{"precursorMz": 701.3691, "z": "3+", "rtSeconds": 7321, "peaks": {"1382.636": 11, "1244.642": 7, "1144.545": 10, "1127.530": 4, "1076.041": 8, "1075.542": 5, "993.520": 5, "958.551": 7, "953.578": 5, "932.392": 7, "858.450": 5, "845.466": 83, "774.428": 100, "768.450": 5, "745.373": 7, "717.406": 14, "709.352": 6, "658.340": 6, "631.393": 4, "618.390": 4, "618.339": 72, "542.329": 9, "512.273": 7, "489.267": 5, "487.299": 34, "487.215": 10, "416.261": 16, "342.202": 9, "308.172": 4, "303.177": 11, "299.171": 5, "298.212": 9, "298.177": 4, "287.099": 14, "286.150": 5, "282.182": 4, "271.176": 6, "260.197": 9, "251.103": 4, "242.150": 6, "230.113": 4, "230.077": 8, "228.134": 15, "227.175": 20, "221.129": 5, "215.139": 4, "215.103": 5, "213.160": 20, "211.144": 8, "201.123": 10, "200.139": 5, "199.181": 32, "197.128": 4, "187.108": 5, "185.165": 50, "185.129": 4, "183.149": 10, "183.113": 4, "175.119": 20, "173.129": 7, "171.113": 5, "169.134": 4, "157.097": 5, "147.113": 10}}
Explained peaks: 175.119 = y1, 303.177 = y2, 416.261 = y3, 487.299 = y4, 618.339 = y5, 717.406 = y6, 774.428 = y7, 845.466 = y8, 958.551 = y9, 1244.642 = y12, 213.160 = b2, 342.202 = b3, 658.340 = b6, 745.373 = b7, 858.450 = b8, 1144.545 = b11, 286.150 = y2-NH3, 512.273 = b5-H2O, 1127.530 = b11-NH3, 185.165 = a2, 157.097 = int. GV, 171.113 = int. LG, 173.129 = int. SL-CO, 183.113 = int. SL-H2O, 185.129 = int. LA, 201.123 = int. SL, 228.134 = int. AGV, 230.077 = int. ND, 230.113 = int. TQ, 242.150 = int. LQ, 287.099 = int. GND
Proposed sequence: VIESTQSLGNDLAGVMALQR, probability 99%
Chemical formula: C88H152N26O31S
Theoretical neutral mass: 2101.0838 Da
Precursor mass error: +0.8 ppm
Cleavages seen: 14 of 19
Protein match: Spectrin beta chain (sptbn2, A0A8C4DBY1)
Protein positions: 1015-1034
Organism: Dicentrarchus labrax
Neutral mass: 2101.085 Da

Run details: organism=Dicentrarchus labrax. Sample details: material: liver; time: 85 days of feeding. Proteins were cut into peptides with trypsin. Note that the instrument was Q Exactive.